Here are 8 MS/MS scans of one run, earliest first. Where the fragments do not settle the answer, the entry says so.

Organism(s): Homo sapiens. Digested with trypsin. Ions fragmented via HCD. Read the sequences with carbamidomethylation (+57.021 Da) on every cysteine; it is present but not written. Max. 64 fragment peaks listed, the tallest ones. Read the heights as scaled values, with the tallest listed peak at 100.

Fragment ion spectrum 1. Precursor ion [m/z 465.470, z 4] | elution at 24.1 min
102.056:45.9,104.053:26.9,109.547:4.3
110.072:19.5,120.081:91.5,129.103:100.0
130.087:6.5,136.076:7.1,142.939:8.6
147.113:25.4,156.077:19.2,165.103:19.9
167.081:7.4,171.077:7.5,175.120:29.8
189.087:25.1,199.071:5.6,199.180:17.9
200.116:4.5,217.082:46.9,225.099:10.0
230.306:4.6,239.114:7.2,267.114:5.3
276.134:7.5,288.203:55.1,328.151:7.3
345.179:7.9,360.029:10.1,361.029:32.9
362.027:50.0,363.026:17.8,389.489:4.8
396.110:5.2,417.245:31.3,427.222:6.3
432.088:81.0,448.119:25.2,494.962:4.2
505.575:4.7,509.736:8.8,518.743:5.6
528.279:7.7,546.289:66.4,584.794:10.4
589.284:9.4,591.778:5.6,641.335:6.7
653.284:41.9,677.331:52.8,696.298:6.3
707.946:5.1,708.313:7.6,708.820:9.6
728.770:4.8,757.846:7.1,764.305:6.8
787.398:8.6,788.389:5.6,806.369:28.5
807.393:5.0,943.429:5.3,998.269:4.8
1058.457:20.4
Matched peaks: 175.120 -> y1, 288.203 -> y2, 417.245 -> y3, 546.289 -> y4, 677.331 -> y5, 806.369 -> y6, 943.429 -> y7, 1058.457 -> y8, 708.313 -> y11++, 757.846 -> y12++, 505.575 -> y12+++, 345.179 -> b3, 591.778 -> b10++, 528.279 -> y4-H2O, 328.151 -> b3-NH3, 427.222 -> b4-NH3, 518.743 -> b9-NH3++, 102.056 -> immonium E, 104.053 -> immonium M, 110.072 -> immonium H, 708.820 -> y11++ 13C
Likeliest peptide: KSEVNDKN(+0.98)HEMEEIR
Assignment confidence: probable
Lower-ranked matches: KSEVN(+0.98)DKNHEMEEIR [outside chance]
Positional isomers that this scan does not fully resolve.
Bond coverage: 10 of 14
Protein's organism: Homo sapiens

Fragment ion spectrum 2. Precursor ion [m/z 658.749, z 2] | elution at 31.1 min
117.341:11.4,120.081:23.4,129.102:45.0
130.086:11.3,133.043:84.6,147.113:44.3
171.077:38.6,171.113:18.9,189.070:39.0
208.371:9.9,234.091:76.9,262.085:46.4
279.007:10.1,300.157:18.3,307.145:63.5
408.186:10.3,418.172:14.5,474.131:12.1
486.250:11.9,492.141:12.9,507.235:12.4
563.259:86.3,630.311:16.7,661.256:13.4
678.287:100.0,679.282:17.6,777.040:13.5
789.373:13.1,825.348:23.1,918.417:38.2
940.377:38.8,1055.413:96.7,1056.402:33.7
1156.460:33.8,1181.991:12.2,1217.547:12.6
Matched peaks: 147.113 -> y1, 307.145 -> y2, 563.259 -> y5, 678.287 -> y6, 825.348 -> y7, 940.377 -> y8, 1055.413 -> y9, 1156.460 -> y10, 262.085 -> b2, 492.141 -> b4, 129.102 -> y1-H2O, 130.086 -> y1-NH3, 418.172 -> y3-NH3, 661.256 -> y6-NH3, 474.131 -> b4-H2O, 133.043 -> a1, 234.091 -> a2, 120.081 -> immonium F
Likeliest peptide: CTDDFN(+0.98)GAQCK
Assignment confidence: secure
Bond coverage: 8 of 10
Protein's organism: Homo sapiens

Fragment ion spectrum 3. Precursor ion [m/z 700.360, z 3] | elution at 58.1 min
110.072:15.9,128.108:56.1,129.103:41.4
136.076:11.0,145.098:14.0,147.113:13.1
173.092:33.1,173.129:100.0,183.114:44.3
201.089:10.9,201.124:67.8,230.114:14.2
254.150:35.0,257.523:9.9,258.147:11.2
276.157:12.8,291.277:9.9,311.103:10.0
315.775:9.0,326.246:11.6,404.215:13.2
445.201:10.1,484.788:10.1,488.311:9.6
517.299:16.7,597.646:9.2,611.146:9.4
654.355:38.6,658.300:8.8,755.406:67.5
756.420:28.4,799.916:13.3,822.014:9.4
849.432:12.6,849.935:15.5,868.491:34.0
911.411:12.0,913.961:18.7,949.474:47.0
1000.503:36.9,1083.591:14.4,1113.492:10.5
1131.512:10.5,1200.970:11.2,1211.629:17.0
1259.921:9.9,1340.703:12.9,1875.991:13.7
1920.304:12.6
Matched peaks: 147.113 -> y1, 276.157 -> y2, 404.215 -> y3, 517.299 -> y4, 654.355 -> y5, 755.406 -> y6, 868.491 -> y7, 1211.629 -> y10, 849.432 -> y14++, 913.961 -> y15++, 949.474 -> y16++, 201.124 -> b2, 1131.512 -> b10, 129.103 -> y1-H2O, 258.147 -> y2-H2O, 183.114 -> b2-H2O, 254.150 -> b3-H2O, 173.129 -> a2, 145.098 -> int(TA-CO), 173.092 -> int(TA), 201.089 -> int(AE), 230.114 -> int(TQ), 110.072 -> immonium H, 849.935 -> y14++ 13C
Likeliest peptide: VTAETQEKEDVITHLQEK isolated at M+1
Assignment confidence: probable
Bond coverage: 12 of 17
Protein's organism: Homo sapiens

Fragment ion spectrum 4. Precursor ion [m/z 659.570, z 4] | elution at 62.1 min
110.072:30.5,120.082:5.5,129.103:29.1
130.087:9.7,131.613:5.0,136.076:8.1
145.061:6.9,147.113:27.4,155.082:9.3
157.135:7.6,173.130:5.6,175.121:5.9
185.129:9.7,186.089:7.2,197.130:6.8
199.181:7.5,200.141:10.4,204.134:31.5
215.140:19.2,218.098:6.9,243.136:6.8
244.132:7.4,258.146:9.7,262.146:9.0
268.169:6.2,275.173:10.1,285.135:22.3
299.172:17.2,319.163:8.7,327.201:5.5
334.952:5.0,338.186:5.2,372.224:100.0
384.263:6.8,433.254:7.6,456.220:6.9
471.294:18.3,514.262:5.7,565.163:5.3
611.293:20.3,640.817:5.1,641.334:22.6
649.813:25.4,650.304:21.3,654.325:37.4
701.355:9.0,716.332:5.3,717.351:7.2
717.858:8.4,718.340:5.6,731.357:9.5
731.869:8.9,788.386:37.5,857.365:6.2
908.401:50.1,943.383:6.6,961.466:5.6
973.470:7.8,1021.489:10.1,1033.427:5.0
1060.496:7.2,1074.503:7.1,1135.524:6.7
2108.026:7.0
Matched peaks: 147.113 -> y1, 204.134 -> y2, 275.173 -> y3, 372.224 -> y4, 471.294 -> y5, 701.355 -> y7, 788.386 -> y8, 973.470 -> y10, 1060.496 -> y11, 654.325 -> b11++, 731.357 -> b13++, 129.103 -> y1-H2O, 130.087 -> y1-NH3, 258.146 -> y3-NH3, 145.061 -> int(SG), 155.082 -> int(PG), 186.089 -> int(GQ), 197.130 -> int(VP), 244.132 -> int(DK), 268.169 -> int(PGL), 110.072 -> immonium H
Likeliest peptide: RAEHQDKVDEVPGLSGQSDDVPAGK isolated at M+1
Assignment confidence: probable
Bond coverage: 11 of 24
Protein's organism: Homo sapiens

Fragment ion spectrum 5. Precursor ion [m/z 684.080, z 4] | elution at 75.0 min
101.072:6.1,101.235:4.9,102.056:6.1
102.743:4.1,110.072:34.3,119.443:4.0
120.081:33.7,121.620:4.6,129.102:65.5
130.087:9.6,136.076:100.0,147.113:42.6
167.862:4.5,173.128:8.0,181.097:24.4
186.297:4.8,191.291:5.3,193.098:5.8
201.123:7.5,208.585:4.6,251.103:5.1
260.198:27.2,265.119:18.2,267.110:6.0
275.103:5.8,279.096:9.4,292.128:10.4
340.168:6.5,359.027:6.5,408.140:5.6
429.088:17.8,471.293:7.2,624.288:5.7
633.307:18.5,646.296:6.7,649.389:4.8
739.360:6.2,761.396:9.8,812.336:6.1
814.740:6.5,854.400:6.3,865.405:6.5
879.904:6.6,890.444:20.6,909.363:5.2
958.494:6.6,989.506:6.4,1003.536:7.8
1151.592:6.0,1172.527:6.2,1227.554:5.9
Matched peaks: 147.113 -> y1, 260.198 -> y2, 633.307 -> y5, 761.396 -> y6, 890.444 -> y7, 1003.536 -> y8, 958.494 -> y16++, 292.128 -> b2, 865.405 -> b14++, 1172.527 -> b19++, 129.102 -> y1-H2O, 130.087 -> y1-NH3, 275.103 -> b2-NH3, 267.110 -> int(HE), 101.072 -> immonium Q, 102.056 -> immonium E, 110.072 -> immonium H, 120.081 -> immonium F, 136.076 -> immonium Y
Likeliest peptide: YQHEQMNATHTQLFLEKDEEIK isolated at M+1
Assignment confidence: favoured
Lower-ranked matches: YQHEQ(+0.98)MNATHTQLFLEKDEEIK [outside chance]
Protein's organism: Homo sapiens

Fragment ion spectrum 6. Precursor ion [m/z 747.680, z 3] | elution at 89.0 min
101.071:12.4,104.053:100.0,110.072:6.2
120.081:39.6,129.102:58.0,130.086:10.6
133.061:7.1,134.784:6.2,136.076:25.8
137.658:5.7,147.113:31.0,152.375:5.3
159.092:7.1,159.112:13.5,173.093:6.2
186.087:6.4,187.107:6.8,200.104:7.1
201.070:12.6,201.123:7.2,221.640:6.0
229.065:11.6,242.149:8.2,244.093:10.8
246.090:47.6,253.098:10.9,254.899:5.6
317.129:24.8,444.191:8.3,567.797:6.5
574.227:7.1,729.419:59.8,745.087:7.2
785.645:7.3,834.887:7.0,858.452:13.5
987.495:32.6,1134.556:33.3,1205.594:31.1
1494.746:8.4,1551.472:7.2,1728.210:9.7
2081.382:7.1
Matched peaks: 147.113 -> y1, 729.419 -> y6, 858.452 -> y7, 987.495 -> y8, 1134.556 -> y9, 567.797 -> y9++, 1205.594 -> y10, 246.090 -> b2, 317.129 -> b3, 574.227 -> b5, 129.102 -> y1-H2O, 130.086 -> y1-NH3, 229.065 -> b2-NH3, 173.093 -> int(TA), 186.087 -> int(NA), 200.104 -> int(AQ), 101.071 -> immonium Q, 104.053 -> immonium M, 120.081 -> immonium F
Likeliest peptide: MNAQETATGMAFEEPIDEKK isolated at M+1
Assignment confidence: probable
Bond coverage: 9 of 19
Protein's organism: Homo sapiens

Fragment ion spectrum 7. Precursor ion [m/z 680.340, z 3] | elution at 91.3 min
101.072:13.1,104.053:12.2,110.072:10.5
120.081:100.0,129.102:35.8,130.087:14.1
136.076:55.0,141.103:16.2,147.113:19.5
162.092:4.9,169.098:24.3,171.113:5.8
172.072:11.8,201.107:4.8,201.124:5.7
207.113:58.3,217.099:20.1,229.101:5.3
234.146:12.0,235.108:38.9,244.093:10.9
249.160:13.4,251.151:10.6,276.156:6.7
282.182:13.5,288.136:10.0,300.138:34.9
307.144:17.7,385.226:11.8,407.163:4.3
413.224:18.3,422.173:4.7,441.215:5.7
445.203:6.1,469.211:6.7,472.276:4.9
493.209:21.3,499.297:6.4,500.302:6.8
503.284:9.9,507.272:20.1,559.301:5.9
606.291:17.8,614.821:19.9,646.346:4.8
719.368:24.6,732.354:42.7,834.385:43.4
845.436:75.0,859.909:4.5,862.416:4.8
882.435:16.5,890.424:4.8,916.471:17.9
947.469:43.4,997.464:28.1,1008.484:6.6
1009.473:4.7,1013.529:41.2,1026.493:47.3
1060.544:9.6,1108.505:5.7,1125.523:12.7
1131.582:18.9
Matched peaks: 147.113 -> y1, 276.156 -> y2, 503.284 -> y4, 732.354 -> y6, 845.436 -> y7, 916.471 -> y8, 1013.529 -> y9, 507.272 -> y9++, 235.108 -> b2, 469.211 -> b4, 1026.493 -> b9, 882.435 -> b16++, 129.102 -> y1-H2O, 130.087 -> y1-NH3, 217.099 -> b2-H2O, 288.136 -> b3-H2O, 1008.484 -> b9-H2O, 1009.473 -> b9-NH3, 207.113 -> a2, 441.215 -> a4, 141.103 -> int(PA-CO), 169.098 -> int(PA), 282.182 -> int(PAL), 445.203 -> int(KNSN(+0.98)), 120.081 -> immonium F, 136.076 -> immonium Y
Likeliest peptide: FSAYIKNSN(+0.98)PALNDNLEK
Assignment confidence: uncertain
Lower-ranked matches: FSAYIKN(+0.98)SNPALNDNLEK [uncertain]
Positional isomers that this scan does not fully resolve.
Protein's organism: Homo sapiens

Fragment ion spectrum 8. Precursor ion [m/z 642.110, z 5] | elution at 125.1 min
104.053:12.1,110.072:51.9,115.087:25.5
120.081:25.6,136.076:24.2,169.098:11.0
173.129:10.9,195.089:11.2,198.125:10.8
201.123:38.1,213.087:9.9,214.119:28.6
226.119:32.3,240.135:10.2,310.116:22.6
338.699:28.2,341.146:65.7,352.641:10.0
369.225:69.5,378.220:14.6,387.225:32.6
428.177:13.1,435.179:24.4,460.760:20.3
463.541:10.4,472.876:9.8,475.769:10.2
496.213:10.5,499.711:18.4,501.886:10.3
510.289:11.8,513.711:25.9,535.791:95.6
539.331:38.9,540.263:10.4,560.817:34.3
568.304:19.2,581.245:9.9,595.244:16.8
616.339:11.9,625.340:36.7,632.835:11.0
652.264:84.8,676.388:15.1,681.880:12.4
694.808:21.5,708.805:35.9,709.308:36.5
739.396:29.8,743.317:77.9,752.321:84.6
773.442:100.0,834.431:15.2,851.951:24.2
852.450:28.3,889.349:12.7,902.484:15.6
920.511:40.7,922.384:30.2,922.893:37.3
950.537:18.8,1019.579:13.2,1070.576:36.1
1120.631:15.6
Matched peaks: 369.225 -> y3, 539.331 -> y5, 676.388 -> y6, 338.699 -> y6++, 773.442 -> y7, 387.225 -> y7++, 920.511 -> y8, 460.760 -> y8++, 1019.579 -> y9, 510.289 -> y9++, 1120.631 -> y10, 560.817 -> y10++, 625.340 -> y11++, 681.880 -> y12++, 739.396 -> y13++, 851.951 -> y15++, 568.304 -> y15+++, 195.089 -> b2, 310.116 -> b3, 352.641 -> b6++, 889.349 -> b8, 513.711 -> b9++, 595.244 -> b10++, 652.264 -> b11++, 435.179 -> b11+++, 708.805 -> b12++, 472.876 -> b12+++, 752.321 -> b13++, 501.886 -> b13+++, 922.384 -> b16++, 616.339 -> y11-H2O++, 743.317 -> b13-H2O++, 173.129 -> int(IS-CO), 198.125 -> int(PQ-CO), 201.123 -> int(IS), 226.119 -> int(PQ), 341.146 -> int(PQD), 428.177 -> int(SPQD), 110.072 -> immonium H, 120.081 -> immonium F, 136.076 -> immonium Y, 709.308 -> b12++ 13C, 852.450 -> y15++ 13C, 922.893 -> b16++ 13C
Likeliest peptide: HGDQHEGQHYNISPQDLETVFPHGLPPR isolated at M+1
Assignment confidence: favoured
Lower-ranked matches: HGDQHEGQHYNISPQ(+0.98)DLETVFPHGLPPR [outside chance]
Protein's organism: Homo sapiens